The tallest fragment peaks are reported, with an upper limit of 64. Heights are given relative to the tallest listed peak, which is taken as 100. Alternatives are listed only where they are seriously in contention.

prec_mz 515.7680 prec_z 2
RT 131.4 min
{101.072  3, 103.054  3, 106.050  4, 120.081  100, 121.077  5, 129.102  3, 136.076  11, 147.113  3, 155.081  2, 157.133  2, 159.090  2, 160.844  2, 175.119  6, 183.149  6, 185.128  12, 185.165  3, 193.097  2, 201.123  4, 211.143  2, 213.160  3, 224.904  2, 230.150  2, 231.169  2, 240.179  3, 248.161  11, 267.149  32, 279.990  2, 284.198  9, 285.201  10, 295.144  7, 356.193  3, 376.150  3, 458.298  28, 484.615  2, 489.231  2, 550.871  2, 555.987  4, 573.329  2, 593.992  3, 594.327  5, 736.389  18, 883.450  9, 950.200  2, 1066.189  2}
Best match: FFYDPITK (very strong, 99%)
Calculated monoisotopic mass: 1029.5171 Da; Precursor error: +4.2 ppm; Bonds covered: 6 of 7; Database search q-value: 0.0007; Residues whose order the peaks leave open: P5-I6
Peak assignments: 147.113 -> y1 | 248.161 -> y2 | 458.298 -> y4 | 573.329 -> y5 | 736.389 -> y6 | 883.450 -> y7 | 295.144 -> b2 | 129.102 -> y1-H2O | 230.150 -> y2-H2O | 267.149 -> a2 | 183.149 -> int PI-CO | 211.143 -> int PI | 376.150 -> int YDP | 489.231 -> int YDPI | 120.081 -> imm(F) | 136.076 -> imm(Y)

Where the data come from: The analysed material came from Physcomitrium patens. Protease for the digest: trypsin. Run on Q Exactive, fragmented with HCD.